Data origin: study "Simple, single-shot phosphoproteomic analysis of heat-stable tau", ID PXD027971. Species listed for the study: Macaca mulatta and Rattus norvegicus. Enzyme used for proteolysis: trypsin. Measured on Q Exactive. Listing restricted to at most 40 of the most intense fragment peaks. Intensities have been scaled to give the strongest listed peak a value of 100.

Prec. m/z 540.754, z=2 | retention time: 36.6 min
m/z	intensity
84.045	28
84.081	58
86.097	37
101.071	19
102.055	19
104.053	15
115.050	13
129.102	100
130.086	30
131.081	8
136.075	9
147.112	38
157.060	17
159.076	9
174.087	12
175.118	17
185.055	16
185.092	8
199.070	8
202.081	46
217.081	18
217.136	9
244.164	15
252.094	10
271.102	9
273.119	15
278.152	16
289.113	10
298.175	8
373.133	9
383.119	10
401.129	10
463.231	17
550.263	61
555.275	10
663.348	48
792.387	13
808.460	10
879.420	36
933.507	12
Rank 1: SNSEISGQMK
Confidence: 0.99
Other candidates: none
PTMs: none
Theoretical neutral mass: 1079.4917 Da
Backbone bonds with an ion: 7 of 9
Labelled peaks: 147.112 [y1 +K] | 278.152 [y2 +M] | 463.231 [y4 +GQ] | 550.263 [y5 +S] | 663.348 [y6 +I] | 792.387 [y7 +E] | 879.420 [y8 +S] | 202.081 [b2 +SN] | 289.113 [b3 +S] | 129.102 [y1-H2O] | 130.086 [y1-NH3] | 185.055 [b2-NH3] | 271.102 [b3-H2O] | 401.129 [b4-NH3] | 174.087 [a2] | 199.070 [internal SE-H2O] | 217.081 [internal SE] | 273.119 [internal SGQ] | 84.045 [imm. E-H2O] | 84.081 [imm. K-NH3] | 86.097 [imm. L/I] | 101.071 [imm. Q] | 102.055 [imm. E] | 104.053 [imm. M]